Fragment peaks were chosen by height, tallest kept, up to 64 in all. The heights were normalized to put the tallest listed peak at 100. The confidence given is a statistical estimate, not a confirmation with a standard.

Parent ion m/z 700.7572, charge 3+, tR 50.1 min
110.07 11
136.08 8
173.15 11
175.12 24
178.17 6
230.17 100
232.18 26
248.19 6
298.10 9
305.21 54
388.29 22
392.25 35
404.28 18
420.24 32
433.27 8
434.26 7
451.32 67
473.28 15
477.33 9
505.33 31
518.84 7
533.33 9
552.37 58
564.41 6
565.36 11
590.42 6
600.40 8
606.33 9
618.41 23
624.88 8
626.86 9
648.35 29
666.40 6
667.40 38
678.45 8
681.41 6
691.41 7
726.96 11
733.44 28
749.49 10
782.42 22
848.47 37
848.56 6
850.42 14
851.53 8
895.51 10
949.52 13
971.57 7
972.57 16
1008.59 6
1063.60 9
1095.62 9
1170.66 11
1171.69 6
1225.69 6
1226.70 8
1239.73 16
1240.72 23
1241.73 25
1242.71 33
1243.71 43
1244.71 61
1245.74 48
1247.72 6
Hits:
- (tmtpro)-DIDGK(tmtpro)DVALNK(tmtpro), probability 99%
Modified residues: a TMTpro tag on the N-terminus, a TMTpro tag on K5 and a TMTpro tag on K11 | Calculated mass: 2099.2408 Da | Intensity explained: 25% | Cleavages seen: 8 of 10 | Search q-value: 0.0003
Peak annotations: whole tag (305.21), a(1) (392.25), b(1) (420.24), y(1) (451.32), a(2) (505.33), b(2) (533.33), y(2) (565.36), b(6)++ (626.86), b(3) (648.35), y(3) (678.45), y(8)++ (726.96), y(4) (749.49), y(5) (848.56)

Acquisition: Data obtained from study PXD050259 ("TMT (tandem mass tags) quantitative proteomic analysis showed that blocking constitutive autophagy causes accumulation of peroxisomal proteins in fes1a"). The biological source of the sample is Arabidopsis thaliana. Sample details: material: seedlings; medium: MS solid medium. Protease used: trypsin. Instrument: Q Exactive HF (fragmentation by HCD).